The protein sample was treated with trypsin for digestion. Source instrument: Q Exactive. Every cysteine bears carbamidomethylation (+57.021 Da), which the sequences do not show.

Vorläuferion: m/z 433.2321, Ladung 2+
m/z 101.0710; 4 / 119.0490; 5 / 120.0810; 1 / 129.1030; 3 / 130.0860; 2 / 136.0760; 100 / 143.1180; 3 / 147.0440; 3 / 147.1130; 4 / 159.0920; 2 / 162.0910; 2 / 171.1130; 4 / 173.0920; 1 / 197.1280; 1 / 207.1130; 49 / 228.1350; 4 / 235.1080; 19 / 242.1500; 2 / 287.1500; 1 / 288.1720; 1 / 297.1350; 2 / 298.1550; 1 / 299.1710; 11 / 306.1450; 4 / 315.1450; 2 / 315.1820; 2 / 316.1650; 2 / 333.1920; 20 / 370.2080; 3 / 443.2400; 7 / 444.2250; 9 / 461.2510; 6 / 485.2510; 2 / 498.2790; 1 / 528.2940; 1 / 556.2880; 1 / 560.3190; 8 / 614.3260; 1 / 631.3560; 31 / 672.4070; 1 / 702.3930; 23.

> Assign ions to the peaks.
y1 +K = 147.1130, y2 +W = 333.1920, y3 +Q = 461.2510, y4 +V = 560.3190, y5 +A = 631.3560, y6 +A = 702.3930, b2 +YA = 235.1080, b3 +A = 306.1450, y1-H2O = 129.1030, y1-NH3 = 130.0860, y2-H2O = 315.1820, y2-NH3 = 316.1650, y3-H2O = 443.2400, y3-NH3 = 444.2250, y5-NH3 = 614.3260, a2 = 207.1130, AV-CO internal = 143.1180, AV internal = 171.1130, VQ internal = 228.1350, AAV internal = 242.1500, QW-CO internal = 287.1500, AVQ internal = 299.1710, QW internal = 315.1450, AAVQ internal = 370.2080, AVQW internal = 485.2510, immonium Q = 101.0710, immonium Y = 136.0760, immonium W = 159.0920

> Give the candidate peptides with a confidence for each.
YAAVQWK
Confidence in the match: confident, 99%
Lower-ranked matches: none found

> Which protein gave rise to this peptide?
Type VI secretion system effector, Hcp1 family protein (C7S16_4038, A0AAW9D620, Burkholderia thailandensis), residues 132 to 138.

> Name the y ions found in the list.
y1, y2, y3, y4, y5 and y6.